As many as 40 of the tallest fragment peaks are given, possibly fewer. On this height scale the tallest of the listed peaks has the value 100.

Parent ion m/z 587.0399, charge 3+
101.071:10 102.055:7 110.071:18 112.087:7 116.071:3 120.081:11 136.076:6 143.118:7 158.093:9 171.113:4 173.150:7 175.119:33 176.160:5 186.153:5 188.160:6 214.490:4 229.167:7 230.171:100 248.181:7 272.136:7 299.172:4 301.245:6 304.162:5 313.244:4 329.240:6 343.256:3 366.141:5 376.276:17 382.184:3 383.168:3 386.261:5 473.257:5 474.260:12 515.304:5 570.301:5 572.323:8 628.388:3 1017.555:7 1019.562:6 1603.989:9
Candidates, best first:
* [TMT6plex]-VQDIK[TMT6plex]NNLK[TMT6plex] | probable, 90%
Mods: a TMT 6/10/11-plex tag on the N-terminus, a TMT 6/10/11-plex tag on K5 and a TMT 6/10/11-plex tag on K9
Formula: C70[13C]12H142N17[15N]3O21
Theoretical neutral mass: 1758.0972 Da
Backbone bonds with an ion: 3 of 8
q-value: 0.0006
Protein's organism: Homo sapiens
Neutral mass: 1758.098 Da
Order not shown by the fragments: Q2-D3, I4-L8
Marked peaks:
101.071 10 imm(Q)
102.055 7 ?
110.071 18 ?
112.087 7 ?
116.071 3 ?
120.081 11 ?
136.076 6 ?
143.118 7 ?
158.093 9 ?
171.113 4 ?
173.150 7 ?
175.119 33 ?
176.160 5 ?
186.153 5 ?
188.160 6 ?
214.490 4 ?
229.167 7 ?
230.171 100 intact tag
248.181 7 ?
272.136 7 ?
299.172 4 ?
301.245 6 a1
304.162 5 ?
313.244 4 ?
329.240 6 b1
343.256 3 ?
366.141 5 ?
376.276 17 y1
382.184 3 ?
383.168 3 ?
386.261 5 ?
473.257 5 ?
474.260 12 ?
515.304 5 ?
570.301 5 ?
572.323 8 b3
628.388 3 ?
1017.555 7 ?
1019.562 6 ?
1603.989 9 ?

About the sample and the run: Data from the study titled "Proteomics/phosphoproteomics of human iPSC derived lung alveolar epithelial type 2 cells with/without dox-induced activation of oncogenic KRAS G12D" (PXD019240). Organism(s): Homo sapiens. Proteolytic enzyme: trypsin. Instrument of acquisition: Q Exactive HF-X. Processing: isotope clusters collapsed and converted to charge 1; other peaks left as measured.